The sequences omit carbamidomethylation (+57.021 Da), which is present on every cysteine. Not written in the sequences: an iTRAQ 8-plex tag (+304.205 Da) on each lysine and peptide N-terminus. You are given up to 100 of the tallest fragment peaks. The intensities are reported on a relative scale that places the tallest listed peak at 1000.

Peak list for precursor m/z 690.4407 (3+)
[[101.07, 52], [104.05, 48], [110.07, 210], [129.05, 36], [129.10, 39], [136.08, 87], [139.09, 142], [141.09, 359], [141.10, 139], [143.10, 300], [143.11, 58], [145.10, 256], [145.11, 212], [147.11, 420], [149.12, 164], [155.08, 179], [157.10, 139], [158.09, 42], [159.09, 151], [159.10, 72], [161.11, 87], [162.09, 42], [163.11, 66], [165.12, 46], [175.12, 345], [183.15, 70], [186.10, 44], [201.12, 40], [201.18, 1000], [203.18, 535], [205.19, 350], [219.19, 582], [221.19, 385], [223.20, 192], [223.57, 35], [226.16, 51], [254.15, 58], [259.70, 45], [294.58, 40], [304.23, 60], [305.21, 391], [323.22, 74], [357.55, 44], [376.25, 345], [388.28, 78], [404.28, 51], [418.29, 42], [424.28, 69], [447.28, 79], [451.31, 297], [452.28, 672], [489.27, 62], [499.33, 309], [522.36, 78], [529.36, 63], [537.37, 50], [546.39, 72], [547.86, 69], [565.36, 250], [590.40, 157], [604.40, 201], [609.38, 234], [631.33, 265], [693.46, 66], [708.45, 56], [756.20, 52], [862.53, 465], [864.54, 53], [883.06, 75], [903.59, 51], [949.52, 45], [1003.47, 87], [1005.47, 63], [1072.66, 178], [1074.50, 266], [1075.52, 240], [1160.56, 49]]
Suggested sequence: FIKPLPGVSAK (90%)
Elemental formula: C77[13C]21H165N22[15N]3O22; Calculated monoisotopic mass: 2068.3177 Da; Error: -8.4 ppm; Bond coverage: 9 of 10; Protein match: Peridinin-chlorophyll a-binding protein (PCP, A0A2U8YM09); Position in protein: 244-254; Specificity: one end was not made by the enzyme; Stretches of unproven order: P6-G7
Peak labels: 451.31 [y1], 522.36 [y2], 609.38 [y3], 708.45 [y4], 862.53 [y6], 1072.66 [y8], 452.28 [b1], 565.36 [b2], 499.33 [b3++], 547.86 [b4++], 604.40 [b5++], 424.28 [a1], 537.37 [a2], 305.21 [intact tag]

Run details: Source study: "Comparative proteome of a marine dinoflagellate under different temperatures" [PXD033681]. Organism: Prorocentrum donghaiense. Sample details: material: cells; medium: K medium in filtered seawater (30 psu); itraq mix: 19, 22, 25 and 28 °C, two biological replicates each. Proteins were proteolysed with trypsin. Instrument used: Q Exactive. Fragmentation used: HCD.